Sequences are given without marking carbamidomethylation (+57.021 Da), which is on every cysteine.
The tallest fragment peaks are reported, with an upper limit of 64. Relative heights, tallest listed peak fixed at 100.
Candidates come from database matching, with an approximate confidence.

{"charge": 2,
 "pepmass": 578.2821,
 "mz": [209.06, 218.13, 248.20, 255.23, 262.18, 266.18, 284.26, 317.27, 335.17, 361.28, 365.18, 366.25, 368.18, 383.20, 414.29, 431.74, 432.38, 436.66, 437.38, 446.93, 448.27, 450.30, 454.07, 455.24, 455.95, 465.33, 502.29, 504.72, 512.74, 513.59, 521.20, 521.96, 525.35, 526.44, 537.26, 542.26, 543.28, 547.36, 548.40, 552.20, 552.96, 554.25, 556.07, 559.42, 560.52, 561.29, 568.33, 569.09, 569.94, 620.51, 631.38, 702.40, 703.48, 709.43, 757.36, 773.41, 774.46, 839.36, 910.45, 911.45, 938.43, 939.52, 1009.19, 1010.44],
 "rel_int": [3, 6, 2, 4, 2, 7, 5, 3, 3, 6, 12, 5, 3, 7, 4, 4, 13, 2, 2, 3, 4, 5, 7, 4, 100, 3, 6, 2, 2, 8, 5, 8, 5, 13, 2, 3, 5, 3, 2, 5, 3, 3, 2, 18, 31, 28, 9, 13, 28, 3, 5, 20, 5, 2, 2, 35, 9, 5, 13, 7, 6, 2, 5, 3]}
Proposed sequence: NMHAAENAVAK
Conf.: confident
Mods: none; Calculated mass: 1154.5502 Da; Mass error: -0.5 ppm; Share of listed intensity explained: 46%; Bonds covered: 7 of 10; Measured neutral mass: 1154.550 Da; Stretches of unproven order: N1-M2, N7-A8, A10-K11
Marked peaks:
* 455.95 = y9^2+
* 773.41 = y8
* 702.40 = y7
* 910.45 = y9
* 569.09 = parent-H2O^2+
* 365.18 = b3-H2O
* 774.46 = y8 13C
* 911.45 = y9 13C
* 383.20 = b3
* 938.43 = b9
* 502.29 = y5
* 703.48 = y7 13C
* 631.38 = y6
* 525.35 = b5
* 839.36 = b8
* 317.27 = y3
* 939.52 = b9 13C

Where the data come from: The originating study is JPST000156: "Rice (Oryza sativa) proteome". Source organism: Oryza sativa. The sample: material: undifferentiated cultured cells; extract: tryptic digest. Protein digestion was performed with trypsin. Acquisition was done on LTQ Orbitrap. Expect fragment mass errors of up to 0.5 m/z.